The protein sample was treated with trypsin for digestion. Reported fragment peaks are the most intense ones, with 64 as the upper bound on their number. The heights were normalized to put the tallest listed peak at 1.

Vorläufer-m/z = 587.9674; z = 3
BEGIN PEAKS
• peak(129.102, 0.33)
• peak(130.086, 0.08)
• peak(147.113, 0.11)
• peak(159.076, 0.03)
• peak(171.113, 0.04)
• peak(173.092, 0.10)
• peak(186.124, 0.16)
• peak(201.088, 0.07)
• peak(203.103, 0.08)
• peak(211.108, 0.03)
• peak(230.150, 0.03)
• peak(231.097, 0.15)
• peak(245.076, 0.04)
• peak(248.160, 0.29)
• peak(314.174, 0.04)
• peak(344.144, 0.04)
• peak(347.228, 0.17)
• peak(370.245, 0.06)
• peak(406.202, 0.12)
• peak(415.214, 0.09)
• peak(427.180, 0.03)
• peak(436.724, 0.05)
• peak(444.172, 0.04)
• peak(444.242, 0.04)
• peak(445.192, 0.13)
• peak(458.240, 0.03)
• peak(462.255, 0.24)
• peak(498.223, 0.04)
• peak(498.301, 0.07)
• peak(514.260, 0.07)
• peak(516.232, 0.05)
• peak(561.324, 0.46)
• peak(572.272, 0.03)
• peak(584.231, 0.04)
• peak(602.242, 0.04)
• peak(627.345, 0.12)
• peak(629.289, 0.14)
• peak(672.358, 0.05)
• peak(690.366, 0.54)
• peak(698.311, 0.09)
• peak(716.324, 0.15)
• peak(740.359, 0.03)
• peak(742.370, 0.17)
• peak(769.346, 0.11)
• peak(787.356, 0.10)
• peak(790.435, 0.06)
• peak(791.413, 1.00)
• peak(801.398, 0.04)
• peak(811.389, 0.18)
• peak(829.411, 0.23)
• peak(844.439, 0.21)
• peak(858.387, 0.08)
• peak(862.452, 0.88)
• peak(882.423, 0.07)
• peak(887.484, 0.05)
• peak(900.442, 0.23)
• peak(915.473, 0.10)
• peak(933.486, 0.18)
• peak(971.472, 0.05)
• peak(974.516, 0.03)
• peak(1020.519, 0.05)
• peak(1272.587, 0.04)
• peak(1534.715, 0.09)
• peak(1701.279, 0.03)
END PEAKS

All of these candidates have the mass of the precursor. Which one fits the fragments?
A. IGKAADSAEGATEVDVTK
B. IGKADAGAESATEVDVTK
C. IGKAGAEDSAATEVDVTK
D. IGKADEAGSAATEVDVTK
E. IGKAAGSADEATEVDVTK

C
How many b and y ions match? 12 for A, 12 for B, 19 for C, 17 for D and 13 for E.

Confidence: 0.99
Peak identities: 147.113 -> y1 | 248.160 -> y2 | 347.228 -> y3 | 462.255 -> y4 | 561.324 -> y5 | 690.366 -> y6 | 791.413 -> y7 | 862.452 -> y8 | 933.486 -> y9 | 1020.519 -> y10 | 171.113 -> b2 | 370.245 -> b4 | 498.301 -> b6 | 627.345 -> b7 | 314.174 -> b7²⁺ | 742.370 -> b8 | 829.411 -> b9 | 900.442 -> b10 | 971.472 -> b11 | 129.102 -> y1-H2O | 130.086 -> y1-NH3 | 230.150 -> y2-H2O | 444.242 -> y4-H2O | 672.358 -> y6-H2O | 844.439 -> y8-H2O | 915.473 -> y9-H2O | 458.240 -> y9-H2O²⁺ | 811.389 -> b9-H2O | 406.202 -> b9-H2O²⁺ | 882.423 -> b10-H2O | 159.076 -> internal SA | 173.092 -> internal AT | 186.124 -> internal GK | 201.088 -> internal AE | 203.103 -> internal TE-CO | 231.097 -> internal TE | 245.076 -> internal ED | 344.144 -> internal EVD | 445.192 -> internal TEVD